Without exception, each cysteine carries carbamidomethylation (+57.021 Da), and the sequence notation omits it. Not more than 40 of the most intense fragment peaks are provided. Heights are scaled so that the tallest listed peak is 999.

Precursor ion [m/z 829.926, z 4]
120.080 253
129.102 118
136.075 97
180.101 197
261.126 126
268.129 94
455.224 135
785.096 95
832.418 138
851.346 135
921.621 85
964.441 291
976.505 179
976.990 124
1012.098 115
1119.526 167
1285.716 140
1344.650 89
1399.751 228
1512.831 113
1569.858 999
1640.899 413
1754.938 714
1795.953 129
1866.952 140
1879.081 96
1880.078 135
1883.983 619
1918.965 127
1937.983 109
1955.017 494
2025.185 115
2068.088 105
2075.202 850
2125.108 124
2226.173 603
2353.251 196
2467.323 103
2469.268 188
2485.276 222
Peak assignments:
y11 1285.72
y12 1399.75
y13 1512.83
y14 1569.86
y15 1640.90
y16 1754.94
y17 1883.98
y18 1955.02
y19 2068.09
y22 2353.25
y22+++ 785.10
b8 851.35
b9 964.44
y17-NH3 1866.95
y18-NH3 1937.98
b13-H2O 1344.65
imm F 120.08
Candidate peptides: {"AFADAM[+15.9949]EVIPSTLAENAGLNPISTVTELRNR": "90%"}
Mods: oxidation on M6
Formula: C142H234N40O49S
Backbone bonds with an ion: 11 of 30
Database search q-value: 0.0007
Stretches of unproven order: A1-V8, P10-T12, P21-R31

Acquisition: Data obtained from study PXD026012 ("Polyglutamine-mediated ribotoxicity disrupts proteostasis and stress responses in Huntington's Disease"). Species listed for the study: Homo sapiens and Mus musculus. Protease: trypsin. Peaks come from MaxQuant's processed lists, in which most multiply charged fragments are given as 1+.